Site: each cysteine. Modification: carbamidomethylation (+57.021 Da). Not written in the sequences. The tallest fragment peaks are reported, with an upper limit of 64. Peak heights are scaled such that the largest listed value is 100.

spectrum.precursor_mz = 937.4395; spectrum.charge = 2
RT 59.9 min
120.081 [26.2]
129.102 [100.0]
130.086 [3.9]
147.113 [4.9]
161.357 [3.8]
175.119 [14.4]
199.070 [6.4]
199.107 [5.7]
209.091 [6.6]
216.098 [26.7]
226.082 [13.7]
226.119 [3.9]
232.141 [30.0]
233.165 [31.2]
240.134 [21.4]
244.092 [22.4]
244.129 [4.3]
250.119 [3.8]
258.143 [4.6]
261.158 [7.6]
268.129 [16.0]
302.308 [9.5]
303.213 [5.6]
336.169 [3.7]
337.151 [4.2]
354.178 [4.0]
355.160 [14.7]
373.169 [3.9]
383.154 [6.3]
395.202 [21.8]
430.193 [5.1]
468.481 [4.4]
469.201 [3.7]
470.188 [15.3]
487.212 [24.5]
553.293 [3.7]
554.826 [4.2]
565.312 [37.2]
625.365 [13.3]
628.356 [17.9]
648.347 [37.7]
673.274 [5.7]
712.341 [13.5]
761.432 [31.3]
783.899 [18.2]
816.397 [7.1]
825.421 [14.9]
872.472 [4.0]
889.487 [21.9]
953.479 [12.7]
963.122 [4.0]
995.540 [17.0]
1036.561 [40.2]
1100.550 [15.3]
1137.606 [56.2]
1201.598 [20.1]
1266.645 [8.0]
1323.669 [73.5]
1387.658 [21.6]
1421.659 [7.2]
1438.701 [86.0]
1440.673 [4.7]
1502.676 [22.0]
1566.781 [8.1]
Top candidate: NEKDGETFQLM[+15.9949]GLYGR, very strong
Modifications: oxidation on M11
Peptide ends: one end was not made by the enzyme
Stretches of unproven order: N1-E2, G5-E6, G12-L13
What each peak is: 120.081 immonium F, 175.119 y1, 216.098 a2, 226.082 b2-H2O, 232.141 y2, 244.092 b2, 354.178 b3-H2O, 355.160 b3-NH3, 373.169 int. EKD, 395.202 y3, 430.193 int. EKDG, 469.201 b4-H2O, 470.188 b4-NH3, 487.212 b4, 565.312 y5, 648.347 y6-CH4SO, 673.274 b6, 712.341 y6, 761.432 y7-CH4SO, 825.421 y7, 889.487 y8-CH4SO, 953.479 y8, 1100.550 y9, 1137.606 y10-CH4SO, 1201.598 y10, 1266.645 y11-CH4SO, 1323.669 y12-CH4SO, 1387.658 y12, 1502.676 y13, 1566.781 y14-CH4SO

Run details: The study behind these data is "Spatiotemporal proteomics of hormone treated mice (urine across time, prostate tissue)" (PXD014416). organism=Mus musculus. Sample conditions: material: urine; treatment: untreated (before hormone pellet); time: 0 weeks. Cleavage enzyme: trypsin. Setup: Q Exactive, HCD.